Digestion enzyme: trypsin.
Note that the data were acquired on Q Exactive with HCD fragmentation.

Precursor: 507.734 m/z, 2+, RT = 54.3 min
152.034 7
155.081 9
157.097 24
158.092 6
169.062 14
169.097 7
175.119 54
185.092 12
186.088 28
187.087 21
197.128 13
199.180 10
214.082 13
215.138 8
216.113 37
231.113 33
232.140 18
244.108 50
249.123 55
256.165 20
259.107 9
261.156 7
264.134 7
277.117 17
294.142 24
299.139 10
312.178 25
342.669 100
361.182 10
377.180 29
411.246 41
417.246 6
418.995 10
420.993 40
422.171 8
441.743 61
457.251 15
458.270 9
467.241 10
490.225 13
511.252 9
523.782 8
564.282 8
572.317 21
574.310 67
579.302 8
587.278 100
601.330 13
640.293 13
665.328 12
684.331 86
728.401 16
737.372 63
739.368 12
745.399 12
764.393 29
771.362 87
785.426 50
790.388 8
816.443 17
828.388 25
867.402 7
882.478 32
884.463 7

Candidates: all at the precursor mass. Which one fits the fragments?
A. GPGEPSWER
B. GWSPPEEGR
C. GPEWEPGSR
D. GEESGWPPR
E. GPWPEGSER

Selected: B, GWSPPEEGR. Count the b and y ions that match: 2 for A, 10 for B, 2 for C, 2 for D and 2 for E.

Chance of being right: 99%
Assigned peaks:
* 175.119 = y1
* 232.140 = y2
* 361.182 = y3
* 490.225 = y4
* 587.278 = y5
* 294.142 = y5^2
* 684.331 = y6
* 342.669 = y6^2
* 771.362 = y7
* 244.108 = b2
* 158.092 = y1-NH3
* 377.180 = y7-H2O^2
* 216.113 = a2